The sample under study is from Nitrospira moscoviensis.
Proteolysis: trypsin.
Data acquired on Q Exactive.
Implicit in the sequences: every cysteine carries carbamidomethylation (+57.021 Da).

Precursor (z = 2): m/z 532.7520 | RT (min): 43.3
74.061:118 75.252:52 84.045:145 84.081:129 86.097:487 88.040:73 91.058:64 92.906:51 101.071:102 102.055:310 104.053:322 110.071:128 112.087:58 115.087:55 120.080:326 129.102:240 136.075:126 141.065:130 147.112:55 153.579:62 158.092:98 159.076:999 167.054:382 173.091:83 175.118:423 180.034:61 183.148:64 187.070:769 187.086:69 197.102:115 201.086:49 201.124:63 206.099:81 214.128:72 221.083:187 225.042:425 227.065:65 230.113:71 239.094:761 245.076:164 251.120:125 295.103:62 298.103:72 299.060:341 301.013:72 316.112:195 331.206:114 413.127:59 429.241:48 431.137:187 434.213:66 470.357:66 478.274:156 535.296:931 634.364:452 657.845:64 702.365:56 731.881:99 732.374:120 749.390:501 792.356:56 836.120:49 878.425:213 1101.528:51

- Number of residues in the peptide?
  The peptide is 10 residues long.

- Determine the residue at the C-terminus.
  Arginine, written R.

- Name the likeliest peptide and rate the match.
  DAEDVGFGVR
Estimated probability: 99%

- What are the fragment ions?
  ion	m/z
y(1)	175.118
y(3)	331.206
y(4)	478.274
y(5)	535.296
y(6)	634.364
y(7)	749.390
y(8)	878.425
b(2)	187.070
b(3)	316.112
b(4)	431.137
y(1)-NH3	158.092
b(3)-H2O	298.103
b(4)-H2O	413.127
a(1)	88.040
a(2)	159.076
int. AE-CO	173.091
int. AE	201.086
int. ED-H2O	227.065
int. ED	245.076
Imm-E-H2O	84.045
Imm-E	102.055
Imm-R-NH3	112.087
Imm-F	120.080

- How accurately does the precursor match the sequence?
  theoretical_mz=532.7540; error=-3.7 ppm.

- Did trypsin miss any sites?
  No, none.

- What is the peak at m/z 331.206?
  m/z 331.206 corresponds to y(3), i.e. the last 3 residues (GVR), charge 1+.

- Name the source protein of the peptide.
  TldD/PmbA family protein (NITMOv2_4831, A0A0K2GK14), residues 49 to 58.